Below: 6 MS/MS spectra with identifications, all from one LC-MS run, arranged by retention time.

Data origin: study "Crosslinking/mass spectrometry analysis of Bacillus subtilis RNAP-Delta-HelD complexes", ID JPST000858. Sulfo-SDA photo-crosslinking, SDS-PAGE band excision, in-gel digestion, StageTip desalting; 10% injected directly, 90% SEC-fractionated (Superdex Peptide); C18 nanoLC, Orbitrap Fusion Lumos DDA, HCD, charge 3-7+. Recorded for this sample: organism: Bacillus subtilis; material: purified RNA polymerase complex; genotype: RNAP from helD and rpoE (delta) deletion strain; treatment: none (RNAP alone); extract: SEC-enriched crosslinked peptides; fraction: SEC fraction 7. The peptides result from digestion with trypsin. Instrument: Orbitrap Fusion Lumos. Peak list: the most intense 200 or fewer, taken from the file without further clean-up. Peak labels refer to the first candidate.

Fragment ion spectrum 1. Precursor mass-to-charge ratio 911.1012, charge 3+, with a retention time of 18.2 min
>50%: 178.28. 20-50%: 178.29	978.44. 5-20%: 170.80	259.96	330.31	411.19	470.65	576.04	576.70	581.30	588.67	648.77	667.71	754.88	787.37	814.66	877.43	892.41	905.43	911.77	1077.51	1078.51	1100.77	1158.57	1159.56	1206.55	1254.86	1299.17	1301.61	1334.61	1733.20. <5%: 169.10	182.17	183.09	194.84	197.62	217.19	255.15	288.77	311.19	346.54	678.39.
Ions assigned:
  978.44 y9
  1077.51 y10
  1206.55 y11
  1334.61 y12
  787.37 y15++
  1158.57 b10
  877.43 b16++
  905.43 precursor-NH3+++
  1078.51 y10 isotope
  1159.56 b10 isotope
Interpretation: ESVKEEKQAEPAAQEVSEEAQSEAK (fairly high)
Bonds covered: 5 of 24

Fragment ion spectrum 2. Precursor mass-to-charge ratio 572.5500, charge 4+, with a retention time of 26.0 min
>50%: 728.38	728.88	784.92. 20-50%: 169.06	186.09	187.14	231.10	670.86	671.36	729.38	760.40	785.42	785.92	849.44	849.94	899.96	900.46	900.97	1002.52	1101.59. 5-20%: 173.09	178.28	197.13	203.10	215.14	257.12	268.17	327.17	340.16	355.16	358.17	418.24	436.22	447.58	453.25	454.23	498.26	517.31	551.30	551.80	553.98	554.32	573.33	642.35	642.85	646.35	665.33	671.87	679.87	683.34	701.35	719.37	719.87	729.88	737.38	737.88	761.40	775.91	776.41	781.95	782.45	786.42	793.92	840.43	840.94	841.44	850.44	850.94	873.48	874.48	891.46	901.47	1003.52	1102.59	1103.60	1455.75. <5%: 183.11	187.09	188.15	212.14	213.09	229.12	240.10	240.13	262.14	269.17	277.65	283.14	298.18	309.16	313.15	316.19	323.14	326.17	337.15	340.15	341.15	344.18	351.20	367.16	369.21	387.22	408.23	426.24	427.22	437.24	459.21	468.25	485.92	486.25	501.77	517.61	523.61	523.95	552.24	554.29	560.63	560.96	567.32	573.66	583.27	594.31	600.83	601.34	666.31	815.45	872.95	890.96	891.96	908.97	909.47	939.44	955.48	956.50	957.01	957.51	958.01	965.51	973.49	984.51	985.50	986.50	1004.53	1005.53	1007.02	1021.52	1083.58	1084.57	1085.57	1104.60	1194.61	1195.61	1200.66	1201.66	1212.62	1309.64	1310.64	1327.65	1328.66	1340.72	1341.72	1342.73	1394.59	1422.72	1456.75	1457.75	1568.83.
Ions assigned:
  262.14 y2
  418.24 y3
  517.31 y4
  646.35 y5
  760.40 y6
  873.48 y7
  437.24 y7++
  1002.52 y8
  501.77 y8++
  1101.59 y9
  551.30 y9++
  1200.66 y10
  600.83 y10++
  679.87 y12++
  737.38 y13++
  793.92 y14++
  908.97 y16++
  965.51 y17++
  186.09 b2
  257.12 b3
  358.17 b4
  701.35 b7
  984.51 y8-H2O
  985.50 y8-NH3
  1083.58 y9-H2O
  1084.57 y9-NH3
  642.35 y11-H2O++
  1340.72 y12-H2O
  670.86 y12-H2O++
  1455.75 y13-H2O
  728.38 y13-H2O++
  1568.83 y14-H2O
  784.92 y14-H2O++
  849.44 y15-H2O++
  899.96 y16-H2O++
  956.50 y17-H2O++
  1007.02 y18-H2O++
  169.06 b2-NH3
  240.10 b3-NH3
  340.16 b4-H2O
  341.15 b4-NH3
  453.25 b5-H2O
  454.23 b5-NH3
  554.29 b6-H2O
  683.34 b7-H2O
  173.09 internal AT
  187.14 internal TI-CO
  197.13 internal TI-H2O
  203.10 internal TE-CO
  213.09 internal TE-H2O
  215.14 internal TI
  229.12 internal ID
  231.10 internal TE
  298.18 internal TIT-H2O
  316.19 internal TIT
  326.17 internal ITE-H2O
  344.18 internal ITE
  387.22 internal ATIT
  459.21 internal TEID
  187.09 b2 isotope
  188.15 internal TI-CO isotope
  551.80 y9++ isotope
  601.34 y10++ isotope
  642.85 y11-H2O++ isotope
  671.36 y12-H2O++ isotope
  671.87 y12-H2O++ 2nd isotope
  728.88 y13-H2O++ isotope
  729.38 y13-H2O++ 2nd isotope
  729.88 y13-H2O++ 3rd isotope
  737.88 y13++ isotope
  761.40 y6 isotope
  785.42 y14-H2O++ isotope
  785.92 y14-H2O++ 2nd isotope
  786.42 y14-H2O++ 3rd isotope
  849.94 y15-H2O++ isotope
  850.44 y15-H2O++ 2nd isotope
  850.94 y15-H2O++ 3rd isotope
  874.48 y7 isotope
  900.46 y16-H2O++ isotope
  900.97 y16-H2O++ 2nd isotope
  901.47 y16-H2O++ 3rd isotope
  909.47 y16++ isotope
  957.01 y17-H2O++ isotope
  957.51 y17-H2O++ 2nd isotope
  958.01 y17-H2O++ 3rd isotope
  986.50 y8-NH3 isotope
  1003.52 y8 isotope
  1004.53 y8 2nd isotope
  1005.53 y8 3rd isotope
  1085.57 y9-NH3 isotope
  1102.59 y9 isotope
  1103.60 y9 2nd isotope
  1104.60 y9 3rd isotope
  1201.66 y10 isotope
  1341.72 y12-H2O isotope
  1342.73 y12-H2O 2nd isotope
  1456.75 y13-H2O isotope
  1457.75 y13-H2O 2nd isotope
Interpretation: GQATITEIDGTVVEINEVRDK (high)
Bonds covered: 16 of 20

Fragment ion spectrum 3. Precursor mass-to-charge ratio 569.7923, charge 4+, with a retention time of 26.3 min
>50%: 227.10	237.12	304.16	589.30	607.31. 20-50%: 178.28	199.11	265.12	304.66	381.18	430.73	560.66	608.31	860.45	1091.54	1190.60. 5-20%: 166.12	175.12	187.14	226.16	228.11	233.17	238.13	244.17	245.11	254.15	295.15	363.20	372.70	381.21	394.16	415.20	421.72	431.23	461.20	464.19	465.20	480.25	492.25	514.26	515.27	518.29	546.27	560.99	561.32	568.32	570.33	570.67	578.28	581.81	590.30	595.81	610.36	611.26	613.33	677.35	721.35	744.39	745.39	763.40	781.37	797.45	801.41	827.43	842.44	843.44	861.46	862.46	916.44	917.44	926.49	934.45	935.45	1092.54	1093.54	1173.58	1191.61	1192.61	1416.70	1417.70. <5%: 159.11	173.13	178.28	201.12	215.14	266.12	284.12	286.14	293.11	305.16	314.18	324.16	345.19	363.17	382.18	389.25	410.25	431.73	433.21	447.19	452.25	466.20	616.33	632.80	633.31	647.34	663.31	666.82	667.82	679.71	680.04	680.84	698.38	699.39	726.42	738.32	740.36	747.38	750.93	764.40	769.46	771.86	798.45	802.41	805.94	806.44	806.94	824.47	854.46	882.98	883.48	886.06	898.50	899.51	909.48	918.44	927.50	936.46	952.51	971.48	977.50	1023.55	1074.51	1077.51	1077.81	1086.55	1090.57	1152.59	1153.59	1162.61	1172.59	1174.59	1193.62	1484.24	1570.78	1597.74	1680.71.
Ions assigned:
  381.21 y3
  607.31 y5
  304.16 y5++
  763.40 y7
  860.45 y8
  430.73 y8++
  1086.55 y10
  265.12 b2
  394.16 b3
  465.20 b4
  578.28 b5
  677.35 b6
  977.50 b9
  1091.54 b10
  546.27 b10++
  1190.60 b11
  595.81 b11++
  1416.70 b13
  1570.78 b15
  363.20 y3-H2O
  492.25 y4-H2O
  589.30 y5-H2O
  295.15 y5-H2O++
  842.44 y8-H2O
  421.72 y8-H2O++
  971.48 y9-H2O
  447.19 b4-H2O
  480.25 b9-H2O++
  1074.51 b10-NH3
  1172.59 b11-H2O
  1173.58 b11-NH3
  237.12 a2
  1162.61 a11
  199.11 internal PE-CO
  227.10 internal PE
  254.15 internal PGV
  284.12 internal EPG
  293.11 internal YE
  324.16 internal PEP
  381.18 internal PEPG
  415.20 internal KGDN
  461.20 internal PESF
  228.11 internal PE isotope
  238.13 a2 isotope
  266.12 b2 isotope
  304.66 y5++ isotope
  305.16 y5++ 2nd isotope
  382.18 internal PEPG isotope
  431.23 y8++ isotope
  431.73 y8++ 2nd isotope
  466.20 b4 isotope
  590.30 y5-H2O isotope
  608.31 y5 isotope
  764.40 y7 isotope
  843.44 y8-H2O isotope
  861.46 y8 isotope
  862.46 y8 2nd isotope
  1092.54 b10 isotope
  1093.54 b10 2nd isotope
  1174.59 b11-NH3 isotope
  1191.61 b11 isotope
  1192.61 b11 2nd isotope
  1193.62 b11 3rd isotope
  1417.70 b13 isotope
Interpretation: TYEAIVKGDNVPEPGVPESFK (high)
Bonds covered: 13 of 20

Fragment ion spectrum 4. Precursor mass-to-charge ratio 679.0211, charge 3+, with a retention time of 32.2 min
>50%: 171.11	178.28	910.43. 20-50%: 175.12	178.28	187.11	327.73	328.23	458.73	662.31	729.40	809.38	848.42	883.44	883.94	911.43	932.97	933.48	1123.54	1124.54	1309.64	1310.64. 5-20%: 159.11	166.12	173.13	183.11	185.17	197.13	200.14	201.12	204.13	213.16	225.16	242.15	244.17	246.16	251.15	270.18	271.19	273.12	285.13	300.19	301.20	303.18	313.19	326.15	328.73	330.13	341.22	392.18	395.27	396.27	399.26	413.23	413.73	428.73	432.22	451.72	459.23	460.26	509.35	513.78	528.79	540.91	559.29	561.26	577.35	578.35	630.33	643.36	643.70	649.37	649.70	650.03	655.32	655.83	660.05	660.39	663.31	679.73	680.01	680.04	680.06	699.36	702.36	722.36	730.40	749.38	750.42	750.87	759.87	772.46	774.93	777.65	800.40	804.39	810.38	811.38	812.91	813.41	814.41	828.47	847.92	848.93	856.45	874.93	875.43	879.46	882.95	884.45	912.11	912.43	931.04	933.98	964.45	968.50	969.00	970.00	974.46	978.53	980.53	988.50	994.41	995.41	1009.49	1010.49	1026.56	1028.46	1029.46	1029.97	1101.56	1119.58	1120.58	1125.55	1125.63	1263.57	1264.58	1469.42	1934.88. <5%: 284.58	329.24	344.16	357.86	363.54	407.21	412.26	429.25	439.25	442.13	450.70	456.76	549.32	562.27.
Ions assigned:
  175.12 y1
  303.18 y2
  432.22 y3
  561.26 y4
  662.31 y5
  809.38 y6
  910.43 y7
  847.92 y14++
  883.44 y15++
  932.97 y16++
  968.50 y17++
  171.11 b2
  270.18 b3
  341.22 b4
  1125.63 b11
  874.93 y15-NH3++
  242.15 internal AVA
  271.19 b3 isotope
  562.27 y4 isotope
  663.31 y5 isotope
  810.38 y6 isotope
  811.38 y6 2nd isotope
  848.42 y14++ isotope
  848.93 y14++ 2nd isotope
  875.43 y15-NH3++ isotope
  883.94 y15++ isotope
  884.45 y15++ 2nd isotope
  911.43 y7 isotope
  912.43 y7 2nd isotope
  933.48 y16++ isotope
  933.98 y16++ 2nd isotope
  969.00 y17++ isotope
Interpretation: VAVAVNSLKNETFTEEQR (high)
Bonds covered: 11 of 17

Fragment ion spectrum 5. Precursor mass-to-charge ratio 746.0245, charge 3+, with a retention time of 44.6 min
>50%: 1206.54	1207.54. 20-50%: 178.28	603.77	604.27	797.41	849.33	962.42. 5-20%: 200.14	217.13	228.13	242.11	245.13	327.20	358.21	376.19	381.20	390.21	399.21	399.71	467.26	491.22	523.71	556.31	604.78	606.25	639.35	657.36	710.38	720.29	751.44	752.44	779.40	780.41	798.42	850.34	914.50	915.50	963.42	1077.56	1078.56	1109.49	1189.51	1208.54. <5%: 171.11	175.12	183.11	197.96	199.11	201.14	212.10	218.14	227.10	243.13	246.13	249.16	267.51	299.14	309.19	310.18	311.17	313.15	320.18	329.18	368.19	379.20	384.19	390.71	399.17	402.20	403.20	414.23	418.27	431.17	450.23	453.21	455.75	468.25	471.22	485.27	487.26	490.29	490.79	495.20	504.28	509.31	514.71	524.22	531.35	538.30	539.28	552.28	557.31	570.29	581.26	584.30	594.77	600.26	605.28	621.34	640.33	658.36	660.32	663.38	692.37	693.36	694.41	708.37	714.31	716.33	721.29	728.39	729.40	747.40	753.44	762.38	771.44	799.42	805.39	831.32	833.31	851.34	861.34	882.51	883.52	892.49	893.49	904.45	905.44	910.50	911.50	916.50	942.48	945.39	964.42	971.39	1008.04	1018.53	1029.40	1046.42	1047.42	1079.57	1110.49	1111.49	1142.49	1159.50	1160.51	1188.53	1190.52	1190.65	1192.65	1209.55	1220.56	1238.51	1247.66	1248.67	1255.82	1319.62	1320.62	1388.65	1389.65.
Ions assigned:
  418.27 y4
  531.35 y5
  694.41 y6
  751.44 y7
  914.50 y8
  1077.56 y9
  539.28 y9++
  1190.65 y10
  1247.66 y11
  199.11 b2
  600.26 b6
  714.31 b7
  861.34 b8
  1046.42 b10
  1159.50 b11
  971.39 b9-H2O
  1029.40 b10-NH3
  1142.49 b11-NH3
  171.11 a2
  752.44 y7 isotope
  753.44 y7 2nd isotope
  915.50 y8 isotope
  916.50 y8 2nd isotope
  1047.42 b10 isotope
  1078.56 y9 isotope
  1079.57 y9 2nd isotope
  1160.51 b11 isotope
  1248.67 y11 isotope
Interpretation: TPEGSQNM[Oxidation]QGLYYGYLSALK (fairly high)
Bonds covered: 12 of 19

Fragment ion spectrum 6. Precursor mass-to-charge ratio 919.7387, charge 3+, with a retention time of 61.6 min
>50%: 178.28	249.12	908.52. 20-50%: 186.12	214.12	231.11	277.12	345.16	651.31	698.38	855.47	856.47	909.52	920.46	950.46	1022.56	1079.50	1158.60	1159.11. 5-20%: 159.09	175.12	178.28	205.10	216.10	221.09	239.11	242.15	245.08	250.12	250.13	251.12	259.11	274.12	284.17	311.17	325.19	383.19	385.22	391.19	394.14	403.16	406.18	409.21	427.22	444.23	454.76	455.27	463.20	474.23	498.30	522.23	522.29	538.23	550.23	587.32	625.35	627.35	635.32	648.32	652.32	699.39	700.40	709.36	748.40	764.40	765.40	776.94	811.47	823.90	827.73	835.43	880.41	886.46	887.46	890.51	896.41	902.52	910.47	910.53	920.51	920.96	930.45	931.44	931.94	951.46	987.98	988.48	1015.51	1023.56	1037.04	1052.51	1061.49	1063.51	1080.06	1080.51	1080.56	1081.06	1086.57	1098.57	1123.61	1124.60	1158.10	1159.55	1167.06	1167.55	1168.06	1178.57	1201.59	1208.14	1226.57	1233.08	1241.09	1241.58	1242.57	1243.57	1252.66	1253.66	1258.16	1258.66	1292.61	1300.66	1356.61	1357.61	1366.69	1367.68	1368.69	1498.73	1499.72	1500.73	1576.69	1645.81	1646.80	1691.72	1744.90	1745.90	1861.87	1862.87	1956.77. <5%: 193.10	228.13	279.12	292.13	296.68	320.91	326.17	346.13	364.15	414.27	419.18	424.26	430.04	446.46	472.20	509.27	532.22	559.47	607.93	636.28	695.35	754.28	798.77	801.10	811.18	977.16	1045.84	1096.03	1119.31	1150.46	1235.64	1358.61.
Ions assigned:
  175.12 y1
  391.19 y3
  538.23 y4
  651.31 y5
  764.40 y6
  835.43 y7
  950.46 y8
  1079.50 y9
  1242.57 y10
  1356.61 y11
  1576.69 y13
  1691.72 y14
  214.12 b2
  345.16 b3
  444.23 b4
  648.32 b6
  880.41 b8
  474.23 y4-CH4SO
  587.32 y5-CH4SO
  700.40 y6-CH4SO
  886.46 y8-CH4SO
  1015.51 y9-CH4SO
  1061.49 y9-H2O
  1178.57 y10-CH4SO
  1292.61 y11-CH4SO
  186.12 a2
  403.16 internal TWD
  419.18 internal MTW
  159.09 imm(W)
  652.32 y5 isotope
  765.40 y6 isotope
  887.46 y8-CH4SO isotope
  951.46 y8 isotope
  1080.51 y9 isotope
  1243.57 y10 isotope
  1357.61 y11 isotope
  1358.61 y11 2nd isotope
Interpretation: NVMVGFMTWDGYNYEDAIIM[Oxidation]SER (high)
Bonds covered: 17 of 22